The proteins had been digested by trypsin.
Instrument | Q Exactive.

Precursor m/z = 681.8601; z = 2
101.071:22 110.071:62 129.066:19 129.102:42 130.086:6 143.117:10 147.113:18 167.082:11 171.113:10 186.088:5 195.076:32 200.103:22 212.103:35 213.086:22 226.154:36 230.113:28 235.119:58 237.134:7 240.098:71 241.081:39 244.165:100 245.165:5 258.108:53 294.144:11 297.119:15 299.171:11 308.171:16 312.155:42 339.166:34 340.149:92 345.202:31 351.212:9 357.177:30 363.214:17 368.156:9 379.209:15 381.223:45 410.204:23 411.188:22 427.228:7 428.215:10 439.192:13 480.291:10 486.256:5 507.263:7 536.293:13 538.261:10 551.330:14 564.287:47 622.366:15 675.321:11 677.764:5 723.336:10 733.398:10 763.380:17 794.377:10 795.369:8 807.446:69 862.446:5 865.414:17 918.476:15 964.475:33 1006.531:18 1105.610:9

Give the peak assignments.
ion	m/z
y(1) +K	147.113
y(2) +P	244.165
y(3) +H	381.223
y(4) +V	480.291
y(5) +A	551.330
y(6) +A	622.366
y(8) +GQ	807.446
y(10) +AQ	1006.531
y(11) +V	1105.610
b(2) +QE	258.108
b(3) +V	357.177
b(4) +A	428.215
y(1)-H2O	129.102
y(1)-NH3	130.086
y(2)-H2O	226.154
y(3)-H2O	363.214
y(7)-NH3	733.398
y(9)-NH3	918.476
b(2)-H2O	240.098
b(2)-NH3	241.081
b(3)-H2O	339.166
b(3)-NH3	340.149
b(4)-H2O	410.204
b(4)-NH3	411.188
b(5)-H2O	538.261
b(7)-H2O	723.336
b(8)-H2O	794.377
b(8)-NH3	795.369
b(9)-H2O	865.414
b(10)-H2O	964.475
a(1)	101.071
a(2)	230.113
internal VA-CO	143.117
internal VA	171.113
internal QG	186.088
internal AQ	200.103
internal HP	235.119
internal VH	237.134
internal VAQ	299.171
internal AVH	308.171
internal AAVH	379.209
imm H	110.071

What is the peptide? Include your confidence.
1) QEVAQGQAAVHPK	firm